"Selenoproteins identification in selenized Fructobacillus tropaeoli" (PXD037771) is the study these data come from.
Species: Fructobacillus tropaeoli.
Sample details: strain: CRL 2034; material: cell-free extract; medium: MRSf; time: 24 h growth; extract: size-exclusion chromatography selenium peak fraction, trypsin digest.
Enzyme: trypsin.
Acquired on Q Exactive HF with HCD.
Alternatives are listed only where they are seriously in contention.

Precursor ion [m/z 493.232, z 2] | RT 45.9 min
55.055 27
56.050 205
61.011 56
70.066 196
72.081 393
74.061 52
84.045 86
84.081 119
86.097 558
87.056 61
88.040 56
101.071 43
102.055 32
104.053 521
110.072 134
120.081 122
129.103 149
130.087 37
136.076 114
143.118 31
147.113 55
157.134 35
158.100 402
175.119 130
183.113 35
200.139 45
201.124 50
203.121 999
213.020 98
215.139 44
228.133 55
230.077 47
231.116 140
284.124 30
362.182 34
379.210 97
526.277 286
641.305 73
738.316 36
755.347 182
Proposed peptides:
1) MVNDFGFR 99%
PTMs: none | Theoretical neutral mass: 984.4487 Da | Intensity explained: 54% | Cleavages seen: 5 of 7 | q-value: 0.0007 | Protein: Nicotinamide phosphoribosyltransferase (FTRO_0012270, A0A3F3GWP9) | Location: 171-178 | Protein's organism: Fructobacillus tropaeoli | Observed mass: 984.449 Da | Peptide ends: one end was not made by the enzyme | Order not shown by the fragments: M1-V2, G6-F7
Peak annotations: y1 175.12 | y3 379.21 | y4 526.28 | y5 641.31 | y6 755.35 | b2 231.12 | y3-NH3 362.18 | y6-NH3 738.32 | a2 203.12 | int. ND 230.08 | Imm-V 72.08 | Imm-N 87.06 | Imm-D 88.04 | Imm-M 104.05 | Imm-F 120.08